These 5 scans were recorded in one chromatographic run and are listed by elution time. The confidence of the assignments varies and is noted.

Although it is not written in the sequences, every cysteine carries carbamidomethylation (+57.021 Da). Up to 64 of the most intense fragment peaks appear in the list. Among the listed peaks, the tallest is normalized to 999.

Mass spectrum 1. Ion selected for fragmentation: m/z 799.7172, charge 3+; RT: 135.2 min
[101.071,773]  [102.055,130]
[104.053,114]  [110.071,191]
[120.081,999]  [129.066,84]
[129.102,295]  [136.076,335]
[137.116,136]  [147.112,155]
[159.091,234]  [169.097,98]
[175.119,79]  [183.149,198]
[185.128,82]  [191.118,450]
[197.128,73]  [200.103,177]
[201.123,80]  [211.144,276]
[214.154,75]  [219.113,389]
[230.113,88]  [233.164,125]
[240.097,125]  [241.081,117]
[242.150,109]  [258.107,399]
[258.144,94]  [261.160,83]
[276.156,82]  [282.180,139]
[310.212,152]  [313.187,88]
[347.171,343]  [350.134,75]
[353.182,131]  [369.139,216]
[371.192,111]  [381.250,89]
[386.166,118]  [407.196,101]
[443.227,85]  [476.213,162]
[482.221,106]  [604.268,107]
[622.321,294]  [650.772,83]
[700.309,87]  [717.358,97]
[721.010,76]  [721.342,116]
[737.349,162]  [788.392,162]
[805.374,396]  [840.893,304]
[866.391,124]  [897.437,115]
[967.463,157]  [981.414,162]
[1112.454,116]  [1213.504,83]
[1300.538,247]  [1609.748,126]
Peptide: FAQEQIAPLVSTMDEN(deam)SKMEK (prob. 0.99)
Formula: C102H165N25O37S2 | Matched intensity: 80% | Backbone bonds with an ion: 17 of 20 | Source protein: Short/branched chain specific acyl-CoA dehydrogenase, mitochondrial (ACADSB, P45954) | Species: Homo sapiens | Residues whose order the peaks leave open: F1-A2, P8-L9, S17-K18
Assignments:
m/z 147.112: y1+
m/z 276.156: y2+
m/z 407.196: y3+
m/z 622.321: y5+
m/z 737.349: y6+
m/z 866.391: y7+
m/z 981.414: y8+
m/z 1112.454: y9+
m/z 1213.504: y10+
m/z 1300.538: y11+
m/z 650.772: y11++
m/z 700.309: y12++
m/z 1609.748: y14+
m/z 805.374: y14++
m/z 840.893: y15++
m/z 897.437: y16++
m/z 219.113: b2+
m/z 347.171: b3+
m/z 476.213: b4+
m/z 604.268: b5+
m/z 717.358: b6+
m/z 788.392: b7+
m/z 129.102: y1-H2O+
m/z 258.144: y2-H2O+
m/z 191.118: a2+
m/z 169.097: internal AP
m/z 183.149: internal PL-CO
m/z 185.128: internal IA
m/z 200.103: internal AQ
m/z 211.144: internal PL
m/z 214.154: internal QI-CO
m/z 230.113: internal QE-CO
m/z 240.097: internal QE-H2O
m/z 242.150: internal QI
m/z 258.107: internal QE
m/z 282.180: internal IAP
m/z 310.212: internal PLV
m/z 313.187: internal QIA
m/z 353.182: internal EQI-H2O
m/z 371.192: internal EQI
m/z 381.250: internal APLV
m/z 386.166: internal QEQ
m/z 101.071: imm. Q
m/z 102.055: imm. E
m/z 104.053: imm. M
m/z 120.081: imm. F

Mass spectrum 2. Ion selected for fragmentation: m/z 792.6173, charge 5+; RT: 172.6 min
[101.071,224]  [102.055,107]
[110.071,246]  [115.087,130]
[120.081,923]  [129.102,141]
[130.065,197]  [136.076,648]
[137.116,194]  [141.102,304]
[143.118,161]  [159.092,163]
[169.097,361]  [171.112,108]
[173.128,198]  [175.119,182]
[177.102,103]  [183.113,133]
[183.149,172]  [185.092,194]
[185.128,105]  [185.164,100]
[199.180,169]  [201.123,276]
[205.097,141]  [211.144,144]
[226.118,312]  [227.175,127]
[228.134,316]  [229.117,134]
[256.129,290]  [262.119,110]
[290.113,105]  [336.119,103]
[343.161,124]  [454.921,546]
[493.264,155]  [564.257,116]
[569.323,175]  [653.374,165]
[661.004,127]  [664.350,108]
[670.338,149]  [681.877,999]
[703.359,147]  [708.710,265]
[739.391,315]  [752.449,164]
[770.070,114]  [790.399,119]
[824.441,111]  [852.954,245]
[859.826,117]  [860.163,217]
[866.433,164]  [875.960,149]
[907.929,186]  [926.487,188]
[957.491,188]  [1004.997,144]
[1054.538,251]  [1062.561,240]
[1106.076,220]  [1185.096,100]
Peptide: GAVEPDRYVILGGHRDSWVFGGIDPQSGAAVVHEIVR (prob. 0.90)
Formula: C177H272N52O52 | Matched intensity: 65% | Backbone bonds with an ion: 13 of 36 | Source protein: Glutamate carboxypeptidase 2 (FOLH1, Q04609) | Species: Homo sapiens | Residues whose order the peaks leave open: G1-V3, E4-G13, H14-W18, P25-Q26, S27-V31, H33-V36
Assignments:
m/z 175.119: y1+
m/z 653.374: y5+
m/z 752.449: y6+
m/z 569.323: y11++
m/z 681.877: y13++
m/z 454.921: y13+++
m/z 739.391: y14++
m/z 493.264: y14+++
m/z 824.441: y16++
m/z 852.954: y17++
m/z 926.487: y18++
m/z 228.134: b3+
m/z 664.350: b13++
m/z 1004.997: b18++
m/z 670.338: b18+++
m/z 1054.538: b19++
m/z 703.359: b19+++
m/z 1185.096: b22++
m/z 790.399: b22+++
m/z 866.433: b24+++
m/z 101.071: a2+
m/z 143.118: internal AV-CO
m/z 171.112: internal AV
m/z 177.102: internal FG-CO
m/z 199.180: internal IL-CO
m/z 201.123: internal VE-CO
m/z 205.097: internal FG
m/z 226.118: internal PQ
m/z 227.175: internal IL
m/z 229.117: internal VE
m/z 262.119: internal FGG
m/z 343.161: internal GGID
m/z 102.055: imm. E
m/z 110.071: imm. H
m/z 120.081: imm. F
m/z 136.076: imm. Y
m/z 159.092: imm. W

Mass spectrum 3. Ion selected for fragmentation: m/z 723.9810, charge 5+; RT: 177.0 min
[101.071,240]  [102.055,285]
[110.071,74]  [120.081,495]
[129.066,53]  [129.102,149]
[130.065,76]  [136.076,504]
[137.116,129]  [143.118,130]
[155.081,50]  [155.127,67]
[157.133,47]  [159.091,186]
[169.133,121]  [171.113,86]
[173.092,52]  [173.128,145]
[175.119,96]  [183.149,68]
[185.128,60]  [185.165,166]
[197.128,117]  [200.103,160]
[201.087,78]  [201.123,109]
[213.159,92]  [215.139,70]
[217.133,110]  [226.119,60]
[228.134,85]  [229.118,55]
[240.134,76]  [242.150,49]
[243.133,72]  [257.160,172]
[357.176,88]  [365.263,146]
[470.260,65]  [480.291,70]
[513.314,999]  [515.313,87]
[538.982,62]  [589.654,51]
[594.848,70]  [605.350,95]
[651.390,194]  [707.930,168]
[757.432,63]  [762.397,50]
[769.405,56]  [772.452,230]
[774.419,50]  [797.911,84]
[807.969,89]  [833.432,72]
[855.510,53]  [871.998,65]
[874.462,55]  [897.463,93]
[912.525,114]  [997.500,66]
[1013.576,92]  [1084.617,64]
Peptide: GAVEIIFKGHENVEAAQAEYIEKFANPFPAAVR (prob. 0.90)
Formula: C166H251N43O48 | Matched intensity: 57% | Backbone bonds with an ion: 12 of 32 | Source protein: Propionyl-CoA carboxylase beta chain, mitochondrial (PCCB, P05166) | Species: Homo sapiens | Residues whose order the peaks leave open: G1-A2, I6-E14, A18-E19, Y20-N26, P27-F28, P29-V32
Assignments:
m/z 175.119: y1+
m/z 513.314: y5+
m/z 257.160: y5++
m/z 757.432: y7+
m/z 129.066: b2+
m/z 228.134: b3+
m/z 357.176: b4+
m/z 470.260: b5+
m/z 762.397: b14++
m/z 797.911: b15++
m/z 833.432: b16++
m/z 897.463: b17++
m/z 997.500: b19++
m/z 101.071: a2+
m/z 143.118: internal AV-CO
m/z 171.113: internal AV
m/z 173.092: internal EA-CO
m/z 200.103: internal AQ
m/z 201.087: internal EA
m/z 201.123: internal VE-CO
m/z 215.139: internal EI-CO
m/z 229.118: internal VE
m/z 240.134: internal PAA
m/z 242.150: internal AAV
m/z 243.133: internal EI
m/z 102.055: imm. E
m/z 110.071: imm. H
m/z 120.081: imm. F
m/z 136.076: imm. Y

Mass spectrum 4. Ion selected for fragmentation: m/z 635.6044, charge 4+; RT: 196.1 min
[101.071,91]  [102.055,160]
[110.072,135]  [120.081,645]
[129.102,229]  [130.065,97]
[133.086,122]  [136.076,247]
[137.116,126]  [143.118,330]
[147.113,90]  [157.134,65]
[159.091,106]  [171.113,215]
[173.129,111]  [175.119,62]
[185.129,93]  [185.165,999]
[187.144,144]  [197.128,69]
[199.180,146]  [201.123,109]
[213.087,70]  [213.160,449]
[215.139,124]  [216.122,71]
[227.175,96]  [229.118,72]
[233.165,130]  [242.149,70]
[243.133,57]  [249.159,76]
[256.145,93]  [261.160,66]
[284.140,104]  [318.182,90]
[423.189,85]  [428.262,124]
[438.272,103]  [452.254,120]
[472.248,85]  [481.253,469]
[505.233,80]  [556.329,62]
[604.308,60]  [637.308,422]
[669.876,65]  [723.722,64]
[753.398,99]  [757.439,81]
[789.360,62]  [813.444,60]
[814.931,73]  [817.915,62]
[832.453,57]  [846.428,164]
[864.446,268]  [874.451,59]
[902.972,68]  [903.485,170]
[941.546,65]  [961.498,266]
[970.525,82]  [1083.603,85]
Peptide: LVASAEQLLKELPWPPTFEKDK (prob. 0.60)
Assignments:
m/z 147.113: y1+
m/z 864.446: y7+
m/z 961.498: y8+
m/z 481.253: y8++
m/z 723.722: y18+++
m/z 213.160: b2+
m/z 129.102: y1-H2O+
m/z 846.428: y7-H2O+
m/z 472.248: y8-H2O++
m/z 185.165: a2+
m/z 101.071: imm. Q
m/z 102.055: imm. E
m/z 120.081: imm. F
m/z 159.091: imm. W

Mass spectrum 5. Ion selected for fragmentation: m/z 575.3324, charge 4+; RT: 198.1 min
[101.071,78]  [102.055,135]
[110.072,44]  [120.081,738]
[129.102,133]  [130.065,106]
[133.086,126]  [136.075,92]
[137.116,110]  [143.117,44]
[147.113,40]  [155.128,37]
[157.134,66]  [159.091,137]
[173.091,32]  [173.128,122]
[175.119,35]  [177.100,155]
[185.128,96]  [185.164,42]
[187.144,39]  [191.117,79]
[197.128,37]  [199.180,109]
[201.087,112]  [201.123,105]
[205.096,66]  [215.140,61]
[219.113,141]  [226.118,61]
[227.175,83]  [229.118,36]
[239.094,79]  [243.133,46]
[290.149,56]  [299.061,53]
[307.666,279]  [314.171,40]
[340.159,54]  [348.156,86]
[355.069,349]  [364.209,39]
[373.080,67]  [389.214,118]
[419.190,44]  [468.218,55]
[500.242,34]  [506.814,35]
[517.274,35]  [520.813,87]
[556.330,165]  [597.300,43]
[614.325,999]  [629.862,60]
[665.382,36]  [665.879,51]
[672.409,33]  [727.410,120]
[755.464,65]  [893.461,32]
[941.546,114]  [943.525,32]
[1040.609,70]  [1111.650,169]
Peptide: LALKTIDWVAFAEIIPQNQK (prob. 0.99)
Formula: C108H172N26O29 | Matched intensity: 76% | Backbone bonds with an ion: 12 of 19 | Source protein: ATP synthase peripheral stalk subunit d, mitochondrial (ATP5PD, O75947) | Species: Homo sapiens | Residues whose order the peaks leave open: L1-A2, L3-D7, E13-I14, N18-Q19
Assignments:
m/z 147.113: y1+
m/z 389.214: y3+
m/z 517.274: y4+
m/z 614.325: y5+
m/z 307.666: y5++
m/z 727.410: y6+
m/z 364.209: y6++
m/z 185.128: b2+
m/z 755.464: b7+
m/z 941.546: b8+
m/z 1040.609: b9+
m/z 520.813: b9++
m/z 1111.650: b10+
m/z 556.330: b10++
m/z 629.862: b11++
m/z 665.382: b12++
m/z 129.102: y1-H2O+
m/z 500.242: y4-NH3+
m/z 597.300: y5-NH3+
m/z 157.134: a2+
m/z 173.091: internal AE-CO
m/z 187.144: internal TI-CO
m/z 191.117: internal AF-CO
m/z 197.128: internal TI-H2O
m/z 199.180: internal II-CO
m/z 201.087: internal AE
m/z 201.123: internal ID-CO
m/z 215.140: internal TI
m/z 219.113: internal AF
m/z 226.118: internal PQ
m/z 227.175: internal II
m/z 229.118: internal ID
m/z 243.133: internal EI
m/z 290.149: internal AFA
m/z 314.171: internal AEI
m/z 340.159: internal PQN
m/z 348.156: internal FAE
m/z 419.190: internal AFAE
m/z 468.218: internal PQNQ
m/z 101.071: imm. Q
m/z 102.055: imm. E
m/z 120.081: imm. F
m/z 159.091: imm. W
m/z 665.879: b12++ isotope

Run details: The origin of the sample is Homo sapiens. Sample details: material: prostate tissue (FFPE radical prostatectomy); extract: whole cell protein extract, SAX fractionated; method: Super-SILAC spike-in reference, Q Exactive. Peptides were produced with trypsin as the protease. Peptides were fragmented with HCD.